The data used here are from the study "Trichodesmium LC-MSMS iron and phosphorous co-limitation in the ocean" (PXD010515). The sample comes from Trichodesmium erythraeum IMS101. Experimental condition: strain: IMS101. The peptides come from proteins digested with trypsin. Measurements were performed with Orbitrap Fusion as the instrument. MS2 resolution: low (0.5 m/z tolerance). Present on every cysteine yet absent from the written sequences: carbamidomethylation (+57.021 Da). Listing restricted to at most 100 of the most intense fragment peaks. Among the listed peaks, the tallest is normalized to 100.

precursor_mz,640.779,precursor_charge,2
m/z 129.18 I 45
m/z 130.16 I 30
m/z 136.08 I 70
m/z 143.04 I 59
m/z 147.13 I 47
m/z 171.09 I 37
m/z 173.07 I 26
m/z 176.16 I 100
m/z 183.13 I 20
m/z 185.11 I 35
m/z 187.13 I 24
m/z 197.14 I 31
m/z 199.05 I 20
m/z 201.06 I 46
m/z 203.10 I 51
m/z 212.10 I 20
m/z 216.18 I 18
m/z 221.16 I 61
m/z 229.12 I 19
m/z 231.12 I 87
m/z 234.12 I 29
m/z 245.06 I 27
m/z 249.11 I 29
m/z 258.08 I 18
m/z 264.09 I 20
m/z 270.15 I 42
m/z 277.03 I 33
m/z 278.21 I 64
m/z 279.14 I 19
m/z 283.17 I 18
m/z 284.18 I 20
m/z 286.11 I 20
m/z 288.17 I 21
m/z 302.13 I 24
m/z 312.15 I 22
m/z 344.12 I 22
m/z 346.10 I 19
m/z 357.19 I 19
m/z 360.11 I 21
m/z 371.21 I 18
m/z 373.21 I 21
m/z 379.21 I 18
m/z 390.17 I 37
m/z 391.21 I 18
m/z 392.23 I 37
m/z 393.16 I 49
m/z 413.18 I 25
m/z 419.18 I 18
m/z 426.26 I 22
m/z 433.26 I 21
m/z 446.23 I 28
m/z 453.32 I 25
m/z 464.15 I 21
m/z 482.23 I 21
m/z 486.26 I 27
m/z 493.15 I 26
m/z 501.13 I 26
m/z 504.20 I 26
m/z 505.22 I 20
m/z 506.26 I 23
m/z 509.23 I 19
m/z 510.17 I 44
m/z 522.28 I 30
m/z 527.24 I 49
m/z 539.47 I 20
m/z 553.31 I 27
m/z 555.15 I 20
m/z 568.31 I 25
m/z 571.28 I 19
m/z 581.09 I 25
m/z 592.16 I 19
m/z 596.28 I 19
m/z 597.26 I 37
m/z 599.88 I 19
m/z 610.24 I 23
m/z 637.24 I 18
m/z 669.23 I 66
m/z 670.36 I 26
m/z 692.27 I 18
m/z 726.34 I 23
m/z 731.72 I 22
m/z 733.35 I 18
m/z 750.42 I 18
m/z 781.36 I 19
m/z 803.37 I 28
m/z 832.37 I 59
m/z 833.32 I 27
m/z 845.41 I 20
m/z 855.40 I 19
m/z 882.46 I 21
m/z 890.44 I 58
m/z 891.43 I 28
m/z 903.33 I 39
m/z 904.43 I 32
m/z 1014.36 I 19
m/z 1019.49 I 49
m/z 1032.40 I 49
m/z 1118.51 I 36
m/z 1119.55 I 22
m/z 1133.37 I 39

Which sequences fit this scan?
FTEAYFEDMK
Confidence: 99%

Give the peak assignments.
136.08 Y immonium | 147.13 y1 | 221.16 a2 | 231.12 b2-H2O | 249.11 b2 | 278.21 y2 | 360.11 b3-H2O | 393.16 y3 | 504.20 y4-H2O | 522.28 y4 | 669.23 y5 | 670.36 y5 M+1 | 832.37 y6 | 833.32 y6 M+1 | 903.33 y7 | 1014.36 y8-H2O | 1032.40 y8 | 1133.37 y9